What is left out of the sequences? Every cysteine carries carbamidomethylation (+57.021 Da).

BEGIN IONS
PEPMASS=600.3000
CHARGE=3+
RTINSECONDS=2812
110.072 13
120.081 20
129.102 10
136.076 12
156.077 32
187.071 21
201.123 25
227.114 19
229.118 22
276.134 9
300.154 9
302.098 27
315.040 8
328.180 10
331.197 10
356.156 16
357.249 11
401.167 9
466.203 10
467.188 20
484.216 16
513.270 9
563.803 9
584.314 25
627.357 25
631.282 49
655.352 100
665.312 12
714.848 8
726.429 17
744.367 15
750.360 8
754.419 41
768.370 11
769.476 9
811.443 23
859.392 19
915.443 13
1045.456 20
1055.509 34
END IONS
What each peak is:
y1+ +H 156.077
y2+ +A 227.114
y3+ +E 356.156
y4+ +Q 484.216
y5+ +F 631.282
y6+ +L 744.367
y7+ +D 859.392
y9+ +GE 1045.456
b5+ 584.314
b6+ +A 655.352
b6++ 328.180
b7+ +V 754.419
b8+ +G 811.443
b10+ +ED 1055.509
y4-H2O+ 466.203
y4-NH3+ 467.188
a6+ 627.357
a7+ 726.429
internal GE 187.071
internal VE-CO 201.123
internal VE 229.118
internal FQ 276.134
internal VEA 300.154
internal GED 302.098
internal VGED 401.167
Imm-H 110.072
Imm-F 120.081
Peptide: QRVEAAVGEDLFQEAH 90%
Modified residues: none
Mass error: +7.5 ppm
Explained intensity: 83%
Bond coverage: 11 of 15
Protein match: Glutathione S-transferase theta-1 (GSTT1, P30711)
Position in protein: 196-211
Residues whose order the peaks leave open: Q1-A5

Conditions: The material is from Homo sapiens. The method of fragmentation was HCD.